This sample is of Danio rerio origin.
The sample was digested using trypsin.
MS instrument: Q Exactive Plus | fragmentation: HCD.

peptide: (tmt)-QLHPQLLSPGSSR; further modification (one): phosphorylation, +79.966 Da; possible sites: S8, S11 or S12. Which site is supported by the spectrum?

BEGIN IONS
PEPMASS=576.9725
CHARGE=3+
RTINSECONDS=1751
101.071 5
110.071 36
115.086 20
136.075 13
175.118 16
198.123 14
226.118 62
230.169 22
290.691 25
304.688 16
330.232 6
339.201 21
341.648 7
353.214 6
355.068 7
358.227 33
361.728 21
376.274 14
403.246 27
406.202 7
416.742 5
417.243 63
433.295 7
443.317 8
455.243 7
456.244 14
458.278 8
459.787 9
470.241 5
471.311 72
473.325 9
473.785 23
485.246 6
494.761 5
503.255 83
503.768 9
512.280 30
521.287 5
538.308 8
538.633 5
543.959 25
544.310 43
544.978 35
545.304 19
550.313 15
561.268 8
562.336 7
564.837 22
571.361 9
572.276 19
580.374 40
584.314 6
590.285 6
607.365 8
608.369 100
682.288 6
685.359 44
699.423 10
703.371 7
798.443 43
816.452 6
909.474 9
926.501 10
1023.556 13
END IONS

Checked against y4+ at 406.202 and y5+ at 503.255: S8 fits, no fit for S11. The observation of y4+ at 406.202 and y5+ at 503.255 is consistent with S8 and inconsistent with S12. The modified site is S8, giving (tmt)-QLHPQLLS(ph)PGSSR.

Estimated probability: 0.99
Fragment ions:
175.118 → y1+
406.202 → y4+
503.255 → y5+
561.268 → y10++
358.227 → b1+
471.311 → b2+
608.369 → b3+
304.688 → b3++
353.214 → b4++
417.243 → b5++
473.785 → b6++
485.246 → y5-H2O+
572.276 → y6-H3PO4+
685.359 → y7-H3PO4+
798.443 → y8-H3PO4+
926.501 → y9-H3PO4+
1023.556 → y10-H3PO4+
512.280 → y10-H3PO4++
816.452 → b5-NH3+
564.837 → b8-H3PO4++
330.232 → a1+
443.317 → a2+
580.374 → a3+
544.310 → prec-H3PO4+++
198.123 → int PQ-CO
226.118 → int PQ
339.201 → int PQL
101.071 → imm(Q)
110.071 → imm(H)
230.169 → cleaved tag